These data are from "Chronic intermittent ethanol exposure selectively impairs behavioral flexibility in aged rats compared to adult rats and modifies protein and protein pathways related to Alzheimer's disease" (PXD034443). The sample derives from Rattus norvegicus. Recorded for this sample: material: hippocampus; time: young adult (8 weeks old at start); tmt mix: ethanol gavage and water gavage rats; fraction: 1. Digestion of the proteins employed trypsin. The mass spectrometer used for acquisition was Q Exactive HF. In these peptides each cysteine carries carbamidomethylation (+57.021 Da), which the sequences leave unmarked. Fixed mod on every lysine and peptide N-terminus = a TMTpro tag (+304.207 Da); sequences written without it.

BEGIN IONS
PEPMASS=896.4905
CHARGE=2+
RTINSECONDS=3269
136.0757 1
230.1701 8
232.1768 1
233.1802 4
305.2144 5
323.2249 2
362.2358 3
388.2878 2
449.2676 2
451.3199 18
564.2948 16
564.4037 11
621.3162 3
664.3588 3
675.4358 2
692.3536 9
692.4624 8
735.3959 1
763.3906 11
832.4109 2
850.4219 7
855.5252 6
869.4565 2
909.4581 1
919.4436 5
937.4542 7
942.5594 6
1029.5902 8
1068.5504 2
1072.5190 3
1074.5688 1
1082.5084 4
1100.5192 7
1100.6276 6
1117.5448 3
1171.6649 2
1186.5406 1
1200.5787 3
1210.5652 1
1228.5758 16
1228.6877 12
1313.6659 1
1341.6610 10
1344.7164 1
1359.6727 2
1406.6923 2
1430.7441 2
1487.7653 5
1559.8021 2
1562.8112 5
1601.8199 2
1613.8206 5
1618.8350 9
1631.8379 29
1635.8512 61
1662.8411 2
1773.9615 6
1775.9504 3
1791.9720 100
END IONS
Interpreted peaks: 451.3199 -> y1 +K; 564.4037 -> y2 +L; 692.4624 -> y3 +Q; 855.5252 -> y4 +Y; 942.5594 -> y5 +S; 1029.5902 -> y6 +S; 1100.6276 -> y7 +A; 1171.6649 -> y8 +A; 1228.6877 -> y9 +G; 1430.7441 -> y11 +SD; 362.2358 -> b1 +G; 449.2676 -> b2 +S; 564.2948 -> b3 +D; 621.3162 -> b4 +G; 692.3536 -> b5 +A; 763.3906 -> b6 +A; 850.4219 -> b7 +S; 937.4542 -> b8 +S; 1100.5192 -> b9 +Y; 1228.5758 -> b10 +Q; 1341.6610 -> b11 +L; 675.4358 -> y3-NH3; 832.4109 -> b7-H2O; 919.4436 -> b8-H2O; 1082.5084 -> b9-H2O; 1210.5652 -> b10-H2O; 664.3588 -> a5; 735.3959 -> a6; 909.4581 -> a8; 1072.5190 -> a9; 1200.5787 -> a10; 1313.6659 -> a11; 1791.9720 -> parent; 136.0757 -> Imm-Y; 305.2144 -> intact tag
Putative peptide: GSDGAASSYQLK
Chance of being right: 99%
PTMs: only the fixed ones
Elemental formula: C65[13C]14H128N16[15N]4O26
Neutral mass: 1790.966 Da
Residues the ladder does not order: none